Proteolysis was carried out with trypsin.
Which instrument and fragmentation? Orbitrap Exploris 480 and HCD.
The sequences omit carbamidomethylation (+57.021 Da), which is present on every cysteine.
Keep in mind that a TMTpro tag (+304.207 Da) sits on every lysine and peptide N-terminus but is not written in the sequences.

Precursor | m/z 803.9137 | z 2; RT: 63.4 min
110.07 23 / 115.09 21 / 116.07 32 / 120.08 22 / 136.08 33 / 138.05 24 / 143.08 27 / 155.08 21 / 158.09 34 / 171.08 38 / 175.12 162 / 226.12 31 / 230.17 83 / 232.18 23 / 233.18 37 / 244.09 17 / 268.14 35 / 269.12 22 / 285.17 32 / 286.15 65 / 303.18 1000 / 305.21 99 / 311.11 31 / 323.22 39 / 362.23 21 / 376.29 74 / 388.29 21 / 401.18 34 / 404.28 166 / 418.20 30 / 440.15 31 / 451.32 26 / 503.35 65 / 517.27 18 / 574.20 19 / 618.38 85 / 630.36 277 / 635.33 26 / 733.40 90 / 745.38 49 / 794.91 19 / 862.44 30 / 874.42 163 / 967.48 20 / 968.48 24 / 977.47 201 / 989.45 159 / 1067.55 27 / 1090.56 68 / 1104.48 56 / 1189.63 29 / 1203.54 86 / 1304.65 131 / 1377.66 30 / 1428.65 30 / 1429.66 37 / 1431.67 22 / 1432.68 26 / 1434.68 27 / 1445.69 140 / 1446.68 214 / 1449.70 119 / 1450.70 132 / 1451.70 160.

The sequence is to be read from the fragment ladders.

The precursor at m/z 803.9137, charge 2+, has a neutral mass of 1605.813 Da.

y series, C-terminal residue first, counted from water plus a proton (19.018):
y1 175.12: +156.10 = R
y2 303.18: +128.06 = Q
y3 418.20: +115.02 = D
y4 517.27: +99.07 = V
y5 630.36: +113.09 = L/I
y6 745.38: +115.02 = D
y7 874.42: +129.04 = E
y8 989.45: +115.03 = D
y9 1104.48: +115.03 = D
y10 1203.54: +99.06 = V
From the last y ion up to MH+: 403.28 = V with the terminal +304.21

b ions read from the N-terminal end; the starting point is a proton (1.007):
b1 404.28: +403.27 = V with the terminal +304.21
b2 503.35: +99.07 = V
b3 618.38: +115.03 = D
b4 733.40: +115.02 = D
b5 862.44: +129.04 = E
b6 977.47: +115.03 = D
b7 1090.56: +113.09 = L/I
b8 1189.63: +99.07 = V
b9 1304.65: +115.02 = D
Whole peptide (MH+, less water) minus the last b ion: 284.16 = possibly Q + R (order not shown)

The sequence assigned to this spectrum is VVDDEDLVDQR, and its computed mass is 1605.817 Da. The steps do not tell L from I, so the letters chosen there are not shown by the ladders.

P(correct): 99%
Peak assignments: 158.09 [y1-NH3], 175.12 [y1], 244.09 [int(DQ)], 285.17 [y2-H2O], 286.15 [y2-NH3], 303.18 [y2], 305.21 [cleaved tag], 376.29 [a1], 401.18 [y3-NH3], 404.28 [b1], 418.20 [y3], 503.35 [b2], 517.27 [y4], 618.38 [b3], 630.36 [y5], 733.40 [b4], 745.38 [y6], 794.91 [prec-H2O^2], 862.44 [b5], 874.42 [y7], 977.47 [b6], 989.45 [y8], 1090.56 [b7], 1104.48 [y9], 1189.63 [b8], 1203.54 [y10], 1304.65 [b9]